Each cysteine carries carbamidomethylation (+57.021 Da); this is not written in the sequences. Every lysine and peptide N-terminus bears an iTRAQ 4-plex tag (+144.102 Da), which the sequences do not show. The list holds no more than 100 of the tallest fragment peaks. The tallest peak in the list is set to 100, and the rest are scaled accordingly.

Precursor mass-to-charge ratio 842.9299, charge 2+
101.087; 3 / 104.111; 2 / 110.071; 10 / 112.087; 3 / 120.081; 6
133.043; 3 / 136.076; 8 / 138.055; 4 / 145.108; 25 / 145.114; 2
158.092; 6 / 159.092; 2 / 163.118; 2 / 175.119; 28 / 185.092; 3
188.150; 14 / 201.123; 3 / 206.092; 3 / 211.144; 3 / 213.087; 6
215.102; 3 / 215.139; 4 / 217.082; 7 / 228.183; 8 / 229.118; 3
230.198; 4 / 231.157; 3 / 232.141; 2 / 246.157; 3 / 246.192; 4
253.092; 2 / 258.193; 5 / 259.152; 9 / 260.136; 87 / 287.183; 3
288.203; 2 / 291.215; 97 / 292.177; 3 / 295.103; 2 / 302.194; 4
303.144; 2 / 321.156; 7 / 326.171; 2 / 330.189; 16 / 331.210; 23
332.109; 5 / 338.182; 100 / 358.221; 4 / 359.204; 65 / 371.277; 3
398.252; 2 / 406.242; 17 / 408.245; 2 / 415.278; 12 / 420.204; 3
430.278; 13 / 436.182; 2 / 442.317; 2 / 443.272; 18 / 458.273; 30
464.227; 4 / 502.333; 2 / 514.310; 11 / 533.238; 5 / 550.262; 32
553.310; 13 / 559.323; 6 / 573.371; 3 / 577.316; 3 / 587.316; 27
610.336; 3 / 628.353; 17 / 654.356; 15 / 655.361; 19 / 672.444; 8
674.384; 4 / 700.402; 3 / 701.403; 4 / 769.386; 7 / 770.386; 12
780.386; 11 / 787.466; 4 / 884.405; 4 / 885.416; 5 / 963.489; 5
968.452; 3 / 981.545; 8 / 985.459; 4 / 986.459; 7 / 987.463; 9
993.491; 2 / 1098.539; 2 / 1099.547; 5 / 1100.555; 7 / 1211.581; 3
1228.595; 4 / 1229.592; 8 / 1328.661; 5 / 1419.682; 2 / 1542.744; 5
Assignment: DVVELTDDTFDK (0.99)
Elemental formula: C68[13C]6H117N15[15N]2O27
Intensity explained: 46%
Taxon: Mus musculus
Neutral mass: 1683.845 Da
Stretches of unproven order: none
Ion assignments: Imm-F = 120.081; whole tag = 145.108; int. VE-CO = 201.123; int. LT = 215.139; int. TD = 217.082; int. VE = 229.118; a1 = 232.141; b1 = 260.136; y1 = 291.215; a2 = 331.210; int. TDD = 332.109; b2 = 359.204; y2 = 406.242; a3 = 430.278; b3 = 458.273; y3 = 553.310; a4 = 559.323; b4 = 587.316; y4 = 654.356; b5 = 700.402; y5 = 769.386; y6 = 884.405; y7 = 985.459; y8 = 1098.539

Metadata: This sample is of Mus musculus origin. Conditions of this sample: material: sperm; itraq mix: Cmtm4 knockout and wild type. The proteins underwent trypsin digestion. Analysis was carried out on Q Exactive.